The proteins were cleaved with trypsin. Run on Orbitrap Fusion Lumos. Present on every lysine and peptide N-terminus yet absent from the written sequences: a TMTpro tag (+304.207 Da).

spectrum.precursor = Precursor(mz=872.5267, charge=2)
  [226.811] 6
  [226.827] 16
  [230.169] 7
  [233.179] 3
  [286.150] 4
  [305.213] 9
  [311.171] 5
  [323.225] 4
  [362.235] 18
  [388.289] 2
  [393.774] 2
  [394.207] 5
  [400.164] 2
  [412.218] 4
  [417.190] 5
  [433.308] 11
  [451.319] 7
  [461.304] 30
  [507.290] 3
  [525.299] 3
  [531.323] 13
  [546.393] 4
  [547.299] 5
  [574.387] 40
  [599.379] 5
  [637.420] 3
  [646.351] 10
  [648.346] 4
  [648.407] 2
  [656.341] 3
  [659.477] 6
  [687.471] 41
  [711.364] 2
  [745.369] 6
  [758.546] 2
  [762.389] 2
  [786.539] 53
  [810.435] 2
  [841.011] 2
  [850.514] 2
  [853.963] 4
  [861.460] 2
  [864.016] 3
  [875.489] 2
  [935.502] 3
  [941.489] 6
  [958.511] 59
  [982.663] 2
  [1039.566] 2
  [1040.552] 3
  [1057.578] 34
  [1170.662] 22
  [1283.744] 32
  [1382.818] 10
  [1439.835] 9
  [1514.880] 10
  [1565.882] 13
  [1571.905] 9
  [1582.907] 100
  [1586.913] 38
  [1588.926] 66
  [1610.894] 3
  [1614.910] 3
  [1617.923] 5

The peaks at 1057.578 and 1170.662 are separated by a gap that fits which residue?
Taking the difference yields 113.084, in agreement with leucine or isoleucine (L/I), residue mass 113.084.

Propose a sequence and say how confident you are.
GVLIVPVNTLMQR
Certainty: secure, 99%

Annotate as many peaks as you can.
- 958.51: y8
- 786.54: b5
- 687.47: b4
- 574.39: b3
- 1057.58: y9
- 1283.74: y11
- 461.30: b2
- 1170.66: y10
- 362.24: b1
- 433.31: a2
- 1382.82: y12
- 305.21: intact tag
- 659.48: a4
- 941.49: y8-NH3
- 745.37: y6-NH3
- 547.30: y4
- 311.17: PVN internal
- 417.19: y3-NH3
- 412.22: PVNT internal
- 286.15: y2-NH3
- 648.35: y5
- 546.39: a3
- 1040.55: y9-NH3
- 864.02: parent-NH3++
- 656.34: PVNTLM internal
- 525.30: PVNTL internal
- 762.39: y6
- 861.46: y7
- 982.66: b7
- 1039.57: y9-H2O
- 758.55: a5

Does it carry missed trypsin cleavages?
Zero.